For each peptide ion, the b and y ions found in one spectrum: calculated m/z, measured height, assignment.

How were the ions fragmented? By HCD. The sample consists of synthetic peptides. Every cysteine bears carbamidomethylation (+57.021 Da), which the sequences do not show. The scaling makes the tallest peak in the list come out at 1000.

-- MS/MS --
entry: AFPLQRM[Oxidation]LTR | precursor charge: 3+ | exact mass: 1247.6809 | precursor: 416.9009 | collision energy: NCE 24
175.119 = 13 y(1)+ | 219.113 = 79 b(2)+ | 276.167 = 2 y(2)+ | 316.166 = 1 b(3)+ | 346.697 = 7 y(5)++ | 389.251 = 3 y(3)+ | 410.727 = 67 y(6)++ | 467.269 = 94 y(7)++ | 515.795 = 1000 y(8)++ | 536.286 = 2 y(4)+ |
537.792 = 1 b(9)++ | 589.329 = 11 y(9)++

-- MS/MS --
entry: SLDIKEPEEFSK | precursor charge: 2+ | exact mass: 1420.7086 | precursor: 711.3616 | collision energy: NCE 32
147.113 = 110 y(1)+ | 201.123 = 408 b(2)+ | 234.145 = 238 y(2)+ | 316.150 = 1000 b(3)+ | 368.679 = 5 y(6)++ | 381.213 = 168 y(3)+ | 429.234 = 88 b(4)+ | 497.248 = 134 y(8)++ | 510.256 = 107 y(4)+ | 521.259 = 8 b(9)++ |
553.790 = 126 y(9)++ | 557.329 = 21 b(5)+ | 594.793 = 2 b(10)++ | 611.304 = 133 y(10)++ | 638.309 = 3 b(11)++ | 639.298 = 28 y(5)+ | 667.846 = 32 y(11)++ | 686.372 = 175 b(6)+ | 736.351 = 693 y(6)+ | 783.425 = 6 b(7)+ |
865.394 = 303 y(7)+ | 912.467 = 24 b(8)+ | 993.489 = 361 y(8)+ | 1041.510 = 46 b(9)+ | 1106.573 = 80 y(9)+ | 1188.578 = 20 b(10)+ | 1221.600 = 119 y(10)+ | 1275.610 = 9 b(11)+

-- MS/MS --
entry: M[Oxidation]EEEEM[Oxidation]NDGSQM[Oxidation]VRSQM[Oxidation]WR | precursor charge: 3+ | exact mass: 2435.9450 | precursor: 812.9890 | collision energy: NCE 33
175.119 = 198 y(1)+ | 277.085 = 1000 b(2)+ | 361.198 = 76 y(2)+ | 406.128 = 826 b(3)+ | 440.216 = 69 y(6)++ | 489.751 = 107 y(7)++ | 535.170 = 214 b(4)+ | 627.298 = 96 y(9)++ | 670.814 = 117 y(10)++ | 699.324 = 860 y(11)++ |
723.324 = 76 y(5)+ | 756.838 = 187 y(12)++ | 813.859 = 576 y(13)++ | 887.377 = 236 y(14)++ | 951.898 = 174 y(15)++ | 1016.419 = 128 y(16)++ | 1145.462 = 67 y(18)++

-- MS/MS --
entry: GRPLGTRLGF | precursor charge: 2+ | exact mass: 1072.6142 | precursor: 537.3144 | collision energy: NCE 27
166.086 = 152 y(1)+ | 214.130 = 687 b(2)+ | 223.108 = 104 y(2)+ | 336.192 = 30 y(3)+ | 369.722 = 106 b(7)++ | 424.267 = 28 b(4)+ | 426.264 = 35 b(8)++ | 430.753 = 344 y(8)++ | 454.775 = 53 b(9)++ | 492.293 = 38 y(4)+ |
650.362 = 110 y(6)+ | 763.446 = 30 y(7)+ | 860.499 = 1000 y(8)+